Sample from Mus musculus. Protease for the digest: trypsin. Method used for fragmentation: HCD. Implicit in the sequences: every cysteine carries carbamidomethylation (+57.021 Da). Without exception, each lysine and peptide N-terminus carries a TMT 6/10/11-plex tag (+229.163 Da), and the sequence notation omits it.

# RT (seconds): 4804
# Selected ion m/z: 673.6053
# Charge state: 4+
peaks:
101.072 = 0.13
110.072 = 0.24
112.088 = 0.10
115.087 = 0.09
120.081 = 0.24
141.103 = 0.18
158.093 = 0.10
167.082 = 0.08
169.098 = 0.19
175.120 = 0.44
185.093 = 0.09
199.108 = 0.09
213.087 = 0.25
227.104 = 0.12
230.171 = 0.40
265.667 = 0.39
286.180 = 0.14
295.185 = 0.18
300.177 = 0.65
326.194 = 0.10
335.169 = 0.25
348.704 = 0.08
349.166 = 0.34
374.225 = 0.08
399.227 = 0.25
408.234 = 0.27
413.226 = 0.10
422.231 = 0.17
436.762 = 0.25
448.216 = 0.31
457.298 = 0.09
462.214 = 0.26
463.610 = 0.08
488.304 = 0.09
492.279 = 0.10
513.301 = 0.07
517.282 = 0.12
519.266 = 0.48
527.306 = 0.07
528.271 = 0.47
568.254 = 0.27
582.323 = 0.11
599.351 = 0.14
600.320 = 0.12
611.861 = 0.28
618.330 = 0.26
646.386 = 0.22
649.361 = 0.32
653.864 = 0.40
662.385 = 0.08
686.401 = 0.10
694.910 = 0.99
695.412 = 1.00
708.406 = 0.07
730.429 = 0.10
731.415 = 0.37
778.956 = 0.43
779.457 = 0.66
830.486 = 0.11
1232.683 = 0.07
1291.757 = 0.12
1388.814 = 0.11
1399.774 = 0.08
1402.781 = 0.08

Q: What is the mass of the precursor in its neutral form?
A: Neutral mass = 4 × (m/z − 1.00728) = 2690.392 Da.

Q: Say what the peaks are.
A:
y(10)(2+)+i	695.412
y(10)(2+)	694.910
y(12)(2+)+i	779.457
b(4)-98(2+)	300.177
b(8)-98(2+)	519.266
y(1)	175.120
y(12)(2+)	778.956
cleaved tag	230.171
b(3)(2+)	265.667
b(4)(2+)	349.166
b(8)(2+)	568.254
b(6)(2+)	462.214
int PD	213.087
imm F	120.081
y(9)(2+)	646.386
int PA	169.098
int PA-28	141.103
b(4)-98	599.351
int PE	227.104
y(9)	1291.757
y(10)	1388.814
y(11)(2+)	730.429
y(10)-17(2+)	686.401
y(1)-17	158.093
imm R-17	112.088
b(6)-98(2+)	413.226
int PE-28	199.108
int PD-28	185.093
y(10)(3+)	463.610
b(5)-98(2+)	348.704
b(2)	374.225
b(3)-17	513.301
y(6)	708.406

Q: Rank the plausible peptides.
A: SGRS(+79.97)PEPDPAPPKETLTFAR 99%

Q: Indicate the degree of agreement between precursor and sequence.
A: The error is +3.2 ppm, given a calculated m/z of 673.6031.

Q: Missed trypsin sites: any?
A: 2 (after R3 and K13).

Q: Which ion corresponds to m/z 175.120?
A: m/z 175.120 = y(1); the last residue (R), charge 1+.